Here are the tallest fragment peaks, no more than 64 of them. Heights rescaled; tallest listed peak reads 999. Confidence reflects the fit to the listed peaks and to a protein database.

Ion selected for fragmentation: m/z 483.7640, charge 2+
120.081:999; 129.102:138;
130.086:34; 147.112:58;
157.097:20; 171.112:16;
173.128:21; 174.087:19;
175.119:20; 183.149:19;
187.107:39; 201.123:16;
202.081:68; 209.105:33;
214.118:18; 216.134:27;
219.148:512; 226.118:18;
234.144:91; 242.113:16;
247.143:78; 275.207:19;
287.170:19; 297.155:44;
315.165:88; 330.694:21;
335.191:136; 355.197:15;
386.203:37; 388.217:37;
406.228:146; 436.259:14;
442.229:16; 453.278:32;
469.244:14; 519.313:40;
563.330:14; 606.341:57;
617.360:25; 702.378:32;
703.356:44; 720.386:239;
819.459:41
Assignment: FVNSIATSK
Estimated confidence: 99%
Modified residues: none; Elemental formula: C43H71N11O14; Theoretical neutral mass: 965.5182 Da; Error: -4.9 ppm; Share of listed intensity explained: 89%; Bonds covered: 8 of 8; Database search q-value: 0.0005; Source protein: DNA topoisomerase 2-alpha (Top2a, Q01320); Organism: Mus musculus; Order not fixed by the main ion series: none
Annotation: 120.08: imm F, 129.10: y1-H2O, 130.09: y1-NH3, 147.11: y1, 173.13: internal-SI-CO, 174.09: internal-NS-CO, 201.12: internal-SI, 202.08: internal-NS, 214.12: internal-VN, 216.13: y2-H2O, 219.15: a2, 234.14: y2, 247.14: b2, 297.16: internal-NSI-H2O, 315.17: internal-NSI, 335.19: y3, 386.20: internal-NSIA, 388.22: y4-H2O, 406.23: y4, 519.31: y5, 606.34: y6, 702.38: y7-H2O, 703.36: y7-NH3, 720.39: y7, 819.46: y8

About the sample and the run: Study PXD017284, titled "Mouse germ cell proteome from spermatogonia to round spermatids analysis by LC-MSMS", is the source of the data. Taxon: Mus musculus. The proteins were cleaved with trypsin. Spectra were acquired by HCD fragmentation; the instrument was Q Exactive HF.